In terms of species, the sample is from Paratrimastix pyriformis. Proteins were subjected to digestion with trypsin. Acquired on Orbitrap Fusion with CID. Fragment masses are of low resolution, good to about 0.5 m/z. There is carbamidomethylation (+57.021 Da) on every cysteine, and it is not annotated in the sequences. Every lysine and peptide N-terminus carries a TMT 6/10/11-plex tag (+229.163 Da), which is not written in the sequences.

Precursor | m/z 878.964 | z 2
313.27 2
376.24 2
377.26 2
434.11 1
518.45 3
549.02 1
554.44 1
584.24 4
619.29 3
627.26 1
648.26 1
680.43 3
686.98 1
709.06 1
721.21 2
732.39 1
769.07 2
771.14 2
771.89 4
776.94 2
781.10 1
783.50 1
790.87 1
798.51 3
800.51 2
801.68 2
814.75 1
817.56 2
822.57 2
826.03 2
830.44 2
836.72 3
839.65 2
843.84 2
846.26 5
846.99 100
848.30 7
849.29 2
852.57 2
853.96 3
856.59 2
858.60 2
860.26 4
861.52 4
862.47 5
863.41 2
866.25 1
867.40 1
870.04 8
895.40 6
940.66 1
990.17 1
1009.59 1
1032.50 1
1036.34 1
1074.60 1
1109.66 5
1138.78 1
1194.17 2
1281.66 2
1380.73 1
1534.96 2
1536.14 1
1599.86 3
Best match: M[Oxidation]VGDVDFETAAK
Match confidence: highly likely
Modified residues: oxidation on M1; Formula: C71[13C]8H127N15[15N]2O25S; Matched intensity: 14%; Cleavages seen: 5 of 11; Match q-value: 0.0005; Source protein: Bifunctional protein FolD 2 (PAPYR_3253, A0ABQ8USU7); Residues: 258-269; Precursor neutral mass: 1755.913 Da
Peak identities:
313.27 2 ?
376.24 2 ?
377.26 2 b1
434.11 1 ?
518.45 3 y3
549.02 1 ?
554.44 1 ?
584.24 4 ?
619.29 3 y4
627.26 1 ?
648.26 1 ?
680.43 3 ?
686.98 1 ?
709.06 1 ?
721.21 2 ?
732.39 1 ?
769.07 2 ?
771.14 2 ?
771.89 4 ?
776.94 2 ?
781.10 1 ?
783.50 1 ?
790.87 1 ?
798.51 3 ?
800.51 2 ?
801.68 2 ?
814.75 1 ?
817.56 2 ?
822.57 2 ?
826.03 2 ?
830.44 2 ?
836.72 3 ?
839.65 2 ?
843.84 2 ?
846.26 5 ?
846.99 100 ?
848.30 7 ?
849.29 2 ?
852.57 2 ?
853.96 3 ?
856.59 2 ?
858.60 2 ?
860.26 4 ?
861.52 4 ?
862.47 5 b6
863.41 2 b6 13C
866.25 1 ?
867.40 1 ?
870.04 8 prec-H2O^2
895.40 6 y6
940.66 1 ?
990.17 1 ?
1009.59 1 ?
1032.50 1 ?
1036.34 1 ?
1074.60 1 ?
1109.66 5 y8
1138.78 1 ?
1194.17 2 ?
1281.66 2 ?
1380.73 1 ?
1534.96 2 ?
1536.14 1 ?
1599.86 3 ?